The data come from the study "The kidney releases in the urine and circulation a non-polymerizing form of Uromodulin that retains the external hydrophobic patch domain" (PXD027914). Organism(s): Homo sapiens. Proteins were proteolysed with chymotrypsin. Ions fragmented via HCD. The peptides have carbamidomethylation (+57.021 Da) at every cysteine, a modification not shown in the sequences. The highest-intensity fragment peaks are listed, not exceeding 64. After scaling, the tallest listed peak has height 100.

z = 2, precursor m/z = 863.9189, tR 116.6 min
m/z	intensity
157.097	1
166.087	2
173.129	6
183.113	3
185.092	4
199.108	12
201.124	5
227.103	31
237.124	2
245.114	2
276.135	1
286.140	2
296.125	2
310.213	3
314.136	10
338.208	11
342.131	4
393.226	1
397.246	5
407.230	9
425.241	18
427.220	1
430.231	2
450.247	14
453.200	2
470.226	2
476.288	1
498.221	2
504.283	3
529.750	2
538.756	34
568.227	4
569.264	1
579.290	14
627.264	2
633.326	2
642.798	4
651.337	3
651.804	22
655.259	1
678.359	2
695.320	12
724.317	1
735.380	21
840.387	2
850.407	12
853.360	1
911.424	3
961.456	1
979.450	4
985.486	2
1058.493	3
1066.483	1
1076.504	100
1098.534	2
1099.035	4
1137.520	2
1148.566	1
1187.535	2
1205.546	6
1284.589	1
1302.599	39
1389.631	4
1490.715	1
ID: [Gln->pyro-Glu]-QLLSPEPEDGVEGRAF
Conf.: 99%
Alternatives: n/a
Chemical formula: C76H115N19O27 | Monoisotopic mass: 1725.8210 Da | Precursor mass error: +1.3 ppm | Observed mass: 1725.823 Da
Peak assignments: 166.09 [y1], 237.12 [y2], 393.23 [y3], 450.25 [y4], 579.29 [y5], 678.36 [y6], 735.38 [y7], 850.41 [y8], 979.45 [y9], 1076.50 [y10], 538.76 [y10^2], 1205.55 [y11], 1302.60 [y12], 651.80 [y12^2], 1389.63 [y13], 695.32 [y13^2], 338.21 [b3], 425.24 [b4], 651.34 [b6], 1490.72 [b14], 1058.49 [y10-H2O], 529.75 [y10-H2O^2], 1187.54 [y11-H2O], 1284.59 [y12-H2O], 642.80 [y12-H2O^2], 407.23 [b4-H2O], 504.28 [b5-H2O], 633.33 [b6-H2O], 310.21 [a3], 397.25 [a4], 157.10 [int(GV)], 173.13 [int(LS-CO)], 183.11 [int(LS-H2O)], 185.09 [int(SP)], 199.11 [int(PE-CO)], 201.12 [int(LS)], 227.10 [int(PE)], 286.14 [int(GVE)], 296.13 [int(SPE-H2O)], 314.14 [int(SPE)], 342.13 [int(PED)], 427.22 [int(LSPE)], 453.20 [int(PEPE)], 498.22 [int(PEDGV)], 568.23 [int(PEPED)], 627.26 [int(PEDGVE)]